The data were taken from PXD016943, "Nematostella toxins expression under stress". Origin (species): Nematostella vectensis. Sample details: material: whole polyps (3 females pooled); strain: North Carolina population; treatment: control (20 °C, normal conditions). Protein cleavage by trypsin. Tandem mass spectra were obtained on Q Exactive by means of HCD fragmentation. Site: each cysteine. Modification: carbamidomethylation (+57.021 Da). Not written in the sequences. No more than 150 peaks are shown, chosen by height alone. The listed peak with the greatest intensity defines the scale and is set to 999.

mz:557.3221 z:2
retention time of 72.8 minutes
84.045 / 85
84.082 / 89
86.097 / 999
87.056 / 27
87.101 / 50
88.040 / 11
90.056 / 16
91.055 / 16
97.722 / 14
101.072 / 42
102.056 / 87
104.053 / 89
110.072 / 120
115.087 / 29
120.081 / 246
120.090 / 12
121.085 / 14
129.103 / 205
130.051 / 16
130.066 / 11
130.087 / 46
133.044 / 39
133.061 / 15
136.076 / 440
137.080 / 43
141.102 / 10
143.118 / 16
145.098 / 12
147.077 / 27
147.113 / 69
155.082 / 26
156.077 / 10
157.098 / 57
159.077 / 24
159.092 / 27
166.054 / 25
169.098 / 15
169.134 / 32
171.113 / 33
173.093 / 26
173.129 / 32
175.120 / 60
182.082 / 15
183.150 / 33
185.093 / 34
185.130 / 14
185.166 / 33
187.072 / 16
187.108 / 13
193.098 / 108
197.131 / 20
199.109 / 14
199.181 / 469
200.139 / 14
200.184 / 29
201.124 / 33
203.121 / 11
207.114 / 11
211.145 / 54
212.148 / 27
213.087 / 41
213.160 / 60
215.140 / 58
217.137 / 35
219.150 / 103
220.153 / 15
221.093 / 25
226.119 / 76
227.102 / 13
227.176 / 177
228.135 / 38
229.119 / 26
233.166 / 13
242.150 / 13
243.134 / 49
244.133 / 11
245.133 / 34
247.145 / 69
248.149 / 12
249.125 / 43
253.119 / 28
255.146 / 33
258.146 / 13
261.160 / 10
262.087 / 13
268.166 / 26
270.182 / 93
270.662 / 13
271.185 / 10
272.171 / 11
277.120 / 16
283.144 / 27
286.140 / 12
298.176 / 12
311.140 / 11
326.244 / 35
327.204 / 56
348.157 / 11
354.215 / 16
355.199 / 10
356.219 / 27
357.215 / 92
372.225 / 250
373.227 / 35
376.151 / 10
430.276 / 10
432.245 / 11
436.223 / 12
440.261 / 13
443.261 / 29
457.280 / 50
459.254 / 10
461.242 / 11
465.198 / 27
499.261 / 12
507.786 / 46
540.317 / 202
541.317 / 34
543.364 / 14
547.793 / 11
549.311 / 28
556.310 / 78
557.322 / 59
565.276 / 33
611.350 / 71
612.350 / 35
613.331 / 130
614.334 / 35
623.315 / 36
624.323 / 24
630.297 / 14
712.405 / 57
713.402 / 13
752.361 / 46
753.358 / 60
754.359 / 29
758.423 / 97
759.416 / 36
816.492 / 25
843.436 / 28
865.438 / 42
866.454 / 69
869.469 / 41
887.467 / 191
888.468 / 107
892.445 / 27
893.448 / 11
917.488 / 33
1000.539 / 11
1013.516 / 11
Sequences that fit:
#1 LIEFAPAPQK (0.99)
Calculated monoisotopic mass: 1112.6230 Da
Error: +6.0 ppm
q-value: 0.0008
Organism: Nematostella vectensis
Order taken from the database: P8-Q9
Peak labels:
84.045	immonium E-H2O
84.082	immonium K-NH3
86.097	immonium L/I
87.101	immonium L/I 13C
101.072	immonium Q
102.056	immonium E
120.081	immonium F
121.085	immonium F 13C
129.103	y_1-H2O
130.087	y_1-NH3
141.102	internal AP-CO
147.113	y_1
169.098	internal AP
199.181	a_2
200.184	a_2 13C
215.140	internal IE-CO
226.119	internal PQ
227.176	b_2
243.134	internal IE
249.125	internal EF-CO
258.146	y_2-NH3
270.662	y_5 2+
277.120	internal EF
348.157	internal EFA
354.215	y_3-H2O
355.199	y_3-NH3
356.219	b_3
372.225	y_3
373.227	y_3 13C
443.261	y_4
461.242	internal IEFA
540.317	y_5
541.317	y_5 13C
557.322	p 2+
611.350	y_6
612.350	y_6 13C
758.423	y_7
887.467	y_8
888.468	y_8 13C
1000.539	y_9